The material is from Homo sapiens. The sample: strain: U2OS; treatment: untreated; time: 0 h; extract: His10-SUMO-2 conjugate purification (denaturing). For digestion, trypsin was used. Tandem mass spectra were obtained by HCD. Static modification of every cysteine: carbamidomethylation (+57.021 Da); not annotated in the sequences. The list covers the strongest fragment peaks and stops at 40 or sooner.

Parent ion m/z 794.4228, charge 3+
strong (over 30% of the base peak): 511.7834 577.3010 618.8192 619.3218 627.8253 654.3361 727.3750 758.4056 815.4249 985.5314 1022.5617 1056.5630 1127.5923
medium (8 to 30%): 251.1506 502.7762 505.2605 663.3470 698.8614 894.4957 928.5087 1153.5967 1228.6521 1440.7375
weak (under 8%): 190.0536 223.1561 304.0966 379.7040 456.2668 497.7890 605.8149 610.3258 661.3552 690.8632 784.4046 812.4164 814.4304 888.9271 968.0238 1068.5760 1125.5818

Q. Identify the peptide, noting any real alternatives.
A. HLARLMATQMTAAGLGPGVEQTK
Posterior probability: 0.99
Runners-up: nothing close

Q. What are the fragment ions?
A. a2 at 223.16; b2 at 251.15; y7^2 at 379.70; b9-H2O^2 at 502.78; y4 at 505.26; b9^2 at 511.78; b10^2 at 577.30; y13-H2O^2 at 605.81; b11-H2O^2 at 618.82; b11-NH3^2 at 619.32; b11^2 at 627.83; b12-H2O^2 at 654.34; y6 at 661.36; b12^2 at 663.35; b13^2 at 698.86; b14^2 at 727.38; y7 at 758.41; b16^2 at 812.42; y8 at 815.42; b8 at 894.50; y9 at 928.51; y10 at 985.53; b9 at 1022.56; y11 at 1056.56; y12 at 1127.59; b10 at 1153.60; y13 at 1228.65

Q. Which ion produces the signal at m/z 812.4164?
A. m/z: 812.4164 | Ion: b16^2 | Description: the first 16 residues (HLARLMATQMTAAGLG), charge 2+

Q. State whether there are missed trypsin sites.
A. 1, on the C-terminal side of R4.

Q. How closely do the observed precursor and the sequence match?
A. The mass error is +4.6 ppm, as the calculated m/z is 794.4191.

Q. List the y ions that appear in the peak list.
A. y4, y6, y7, y8, y9, y10, y11, y12 and y13.